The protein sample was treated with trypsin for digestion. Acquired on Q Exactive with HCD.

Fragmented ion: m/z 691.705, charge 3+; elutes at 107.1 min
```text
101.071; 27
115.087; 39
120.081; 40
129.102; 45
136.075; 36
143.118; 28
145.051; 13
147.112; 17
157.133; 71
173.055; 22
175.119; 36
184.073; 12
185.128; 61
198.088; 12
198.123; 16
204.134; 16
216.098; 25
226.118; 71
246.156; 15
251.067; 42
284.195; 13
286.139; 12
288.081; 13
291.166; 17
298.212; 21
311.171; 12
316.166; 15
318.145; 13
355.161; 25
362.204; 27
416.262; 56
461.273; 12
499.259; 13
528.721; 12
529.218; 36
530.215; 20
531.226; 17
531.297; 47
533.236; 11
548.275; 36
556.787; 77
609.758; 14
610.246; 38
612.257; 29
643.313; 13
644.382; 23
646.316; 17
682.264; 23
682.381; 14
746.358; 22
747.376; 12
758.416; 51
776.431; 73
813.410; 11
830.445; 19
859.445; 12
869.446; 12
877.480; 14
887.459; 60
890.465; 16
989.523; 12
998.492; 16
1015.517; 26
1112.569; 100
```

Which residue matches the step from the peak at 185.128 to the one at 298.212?
gap=113.084; residue=leucine or isoleucine (L/I); residue mass=113.084

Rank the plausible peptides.
AILSQYATIPQENLDAVAR
Reliability: 99%
Other candidates: n/a

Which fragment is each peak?
y10 1112.57 | y10 2+ 556.79 | a2 157.13 | int. PQ 226.12 | b2 185.13 | y8 887.46 | y4 416.26 | y7 758.42 | y1 175.12 | imm Y 136.08 | y10-NH3 2+ 548.28 | imm Q 101.07 | y9 1015.52 | int. SQ 216.10 | int. PQE 355.16 | b3 298.21 | b8-H2O 830.45 | y9-NH3 998.49 | int. PQ-CO 198.12 | y2 246.16 | y9-H2O 2+ 499.26 | y8-H2O 869.45 | int. SQ-H2O 198.09 | int. DAV 286.14

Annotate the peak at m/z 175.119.
Ion: y1. m/z: 175.119. Corresponds to the last residue (R), charge 1+.

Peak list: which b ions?
b2 and b3.

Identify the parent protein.
AAA+ ATPase domain-containing protein (D9Q98_004595, A0A9D4TQC3), residues 655 to 673.

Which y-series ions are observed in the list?
y1, y2, y4, y7, y8, y9 and y10.